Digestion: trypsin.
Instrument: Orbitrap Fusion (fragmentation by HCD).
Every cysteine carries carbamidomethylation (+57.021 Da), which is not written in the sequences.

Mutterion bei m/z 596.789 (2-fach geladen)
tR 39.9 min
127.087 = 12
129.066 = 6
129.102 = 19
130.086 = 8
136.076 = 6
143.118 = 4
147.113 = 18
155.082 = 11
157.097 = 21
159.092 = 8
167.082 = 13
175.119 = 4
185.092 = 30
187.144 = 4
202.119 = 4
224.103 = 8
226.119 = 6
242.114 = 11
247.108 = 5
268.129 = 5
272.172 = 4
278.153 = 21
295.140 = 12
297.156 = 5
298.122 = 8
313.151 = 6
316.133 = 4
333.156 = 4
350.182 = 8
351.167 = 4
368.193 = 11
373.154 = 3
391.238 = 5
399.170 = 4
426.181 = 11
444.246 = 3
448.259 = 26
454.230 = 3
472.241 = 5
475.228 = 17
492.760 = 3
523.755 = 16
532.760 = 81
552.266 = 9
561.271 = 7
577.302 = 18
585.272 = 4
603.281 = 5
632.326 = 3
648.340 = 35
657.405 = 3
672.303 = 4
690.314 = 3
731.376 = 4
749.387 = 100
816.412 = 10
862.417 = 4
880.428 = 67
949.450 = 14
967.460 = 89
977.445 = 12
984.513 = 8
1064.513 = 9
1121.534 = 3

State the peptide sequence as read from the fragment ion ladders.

Since the precursor at m/z 596.789 has charge 2+, its neutral mass is 1191.563 Da.

y-ion ladder, read starting at the C-terminus, from H2O plus a proton (19.018):
y1 147.113: +128.095 = K
y2 278.153: +131.040 = M
y3 391.238: +113.085 = L/I
y4 448.259: +57.021 = G
y5 577.302: +129.043 = E
y6 648.340: +71.038 = A
y7 749.387: +101.047 = T
y8 880.428: +131.041 = M
y9 967.460: +87.032 = S
y10 1064.513: +97.053 = P
y11 1121.534: +57.021 = G
Last y ion to MH+: 71.04 = A

b series | from N-terminus | start H+ (1.007):
b? 129.066: +128.059 = possibly Q, or A + G (order not shown)
b? 226.119: +97.053 = P
b? 313.151: +87.032 = S

Match: AGPSMTAEGLMK, calculated mass 1191.563 Da. Note that the steps do not separate L from I.

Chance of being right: 0.99
Labelled peaks:
m/z 147.113: y1
m/z 278.153: y2
m/z 391.238: y3
m/z 448.259: y4
m/z 577.302: y5
m/z 648.340: y6
m/z 749.387: y7
m/z 880.428: y8
m/z 967.460: y9
m/z 1064.513: y10
m/z 532.760: y10++
m/z 1121.534: y11
m/z 561.271: y11++
m/z 129.066: b2
m/z 226.119: b3
m/z 313.151: b4
m/z 129.102: y1-H2O
m/z 130.086: y1-NH3
m/z 731.376: y7-H2O
m/z 862.417: y8-H2O
m/z 949.450: y9-H2O
m/z 475.228: y9-H2O++
m/z 523.755: y10-H2O++
m/z 552.266: y11-H2O++
m/z 295.140: b4-H2O
m/z 426.181: b5-H2O
m/z 127.087: internal GP-CO
m/z 155.082: internal GP
m/z 157.097: internal PS-CO
m/z 167.082: internal PS-H2O
m/z 185.092: internal PS
m/z 224.103: internal GPS-H2O
m/z 242.114: internal GPS
m/z 298.122: internal PSM-H2O
m/z 316.133: internal PSM
m/z 373.154: internal GPSM